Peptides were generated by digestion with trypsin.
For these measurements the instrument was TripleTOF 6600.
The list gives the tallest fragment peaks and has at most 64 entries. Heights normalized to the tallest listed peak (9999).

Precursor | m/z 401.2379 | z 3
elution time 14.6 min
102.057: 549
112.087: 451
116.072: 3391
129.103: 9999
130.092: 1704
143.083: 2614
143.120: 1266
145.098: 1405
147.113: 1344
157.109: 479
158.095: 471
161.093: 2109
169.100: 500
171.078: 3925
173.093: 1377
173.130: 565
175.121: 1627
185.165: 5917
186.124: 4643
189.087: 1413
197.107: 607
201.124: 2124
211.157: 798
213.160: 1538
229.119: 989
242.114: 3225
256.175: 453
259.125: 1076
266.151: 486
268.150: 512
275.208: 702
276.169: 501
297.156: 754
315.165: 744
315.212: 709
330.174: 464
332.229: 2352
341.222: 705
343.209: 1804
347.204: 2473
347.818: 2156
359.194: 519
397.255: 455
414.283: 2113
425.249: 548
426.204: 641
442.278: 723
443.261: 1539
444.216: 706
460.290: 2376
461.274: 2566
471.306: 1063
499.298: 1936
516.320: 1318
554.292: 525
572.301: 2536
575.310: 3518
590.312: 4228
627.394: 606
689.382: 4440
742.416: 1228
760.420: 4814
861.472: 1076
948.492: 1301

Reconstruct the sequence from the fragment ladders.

A neutral mass of 1200.692 Da follows from the precursor at m/z 401.2379 with charge 3+.

Reading from the C-terminal end, the y series starts at water plus a proton (19.018):
y1 175.121: +156.103 = R
y2 276.169: +101.048 = T
y3 347.204: +71.035 = A
y4 460.290: +113.086 = L/I
y5 575.310: +115.020 = D
y7 760.420: +185.110 = a gap (could be G + K, in either order)
Last y ion to MH+: 441.28 = a gap of unknown composition

The b series goes from the N-terminus, and its starting value is a proton (1.007):
b2 256.175: +255.168 = a gap (could be R + V, in either order)
b3 343.209: +87.034 = S
b4 442.278: +99.069 = V
b5 499.298: +57.020 = G
b6 627.394: +128.096 = K
b7 742.416: +115.022 = D

Reading, N- to C-terminus: [255.168 Da]SVGKDLATR (unresolved stretches are given as masses). Read L as L or I.

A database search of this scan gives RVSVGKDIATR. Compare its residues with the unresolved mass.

255.168: RV, 255.170 by calculation
Its calculated mass is 1200.694 Da, and the precursor gives 1200.692.

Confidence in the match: 99%
Peak annotations: 112.087 immonium R-NH3; 157.109 y1-H2O; 158.095 y1-NH3; 175.121 y1; 256.175 b2; 276.169 y2; 315.212 a3; 330.174 y3-NH3; 343.209 b3; 347.204 y3; 414.283 a4; 425.249 b4-NH3; 442.278 b4; 443.261 y4-NH3; 460.290 y4; 471.306 a5; 499.298 b5; 575.310 y5; 627.394 b6; 742.416 b7; 760.420 y7